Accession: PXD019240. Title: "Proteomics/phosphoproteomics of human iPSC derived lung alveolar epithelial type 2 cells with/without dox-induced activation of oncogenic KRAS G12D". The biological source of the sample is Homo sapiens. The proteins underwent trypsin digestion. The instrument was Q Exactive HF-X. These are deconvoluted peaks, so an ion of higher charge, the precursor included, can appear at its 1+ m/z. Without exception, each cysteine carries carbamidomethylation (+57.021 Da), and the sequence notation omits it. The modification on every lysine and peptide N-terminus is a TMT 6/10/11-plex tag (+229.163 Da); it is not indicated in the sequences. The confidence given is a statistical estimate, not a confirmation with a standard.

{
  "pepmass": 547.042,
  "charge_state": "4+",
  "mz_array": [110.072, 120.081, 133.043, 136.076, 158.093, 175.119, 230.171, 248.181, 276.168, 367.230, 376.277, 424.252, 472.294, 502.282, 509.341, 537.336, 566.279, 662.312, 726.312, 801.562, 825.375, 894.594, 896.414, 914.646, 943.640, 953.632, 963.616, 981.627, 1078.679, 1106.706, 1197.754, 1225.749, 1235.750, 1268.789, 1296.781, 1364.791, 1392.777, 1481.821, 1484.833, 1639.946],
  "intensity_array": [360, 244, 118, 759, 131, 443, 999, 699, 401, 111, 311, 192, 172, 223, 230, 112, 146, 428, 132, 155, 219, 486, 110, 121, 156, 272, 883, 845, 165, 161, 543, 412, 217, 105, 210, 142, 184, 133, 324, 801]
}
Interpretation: HGLKSPFAYCM[Oxidation]MIR
Certainty: 0.55
Not ruled out: HGLKSPFAYCMM[Oxidation]IR [0.40]
The peaks do not settle the modification site.
Species: Homo sapiens
Explained peaks for the leading candidate: 175.119 = y1; 566.279 = y4; 726.312 = y5; 367.230 = b1; 424.252 = b2; 537.336 = b3; 894.594 = b4; 981.627 = b5; 1078.679 = b6; 1225.749 = b7; 1296.781 = b8; 158.093 = y1-NH3; 502.282 = y4-CH4SO; 662.312 = y5-CH4SO; 825.375 = y6-CH4SO; 896.414 = y7-CH4SO; 963.616 = b5-H2O; 509.341 = a3; 953.632 = a5; 1197.754 = a7; 1268.789 = a8; 110.072 = imm. H; 120.081 = imm. F; 133.043 = imm. C(cam); 136.076 = imm. Y; 230.171 = intact tag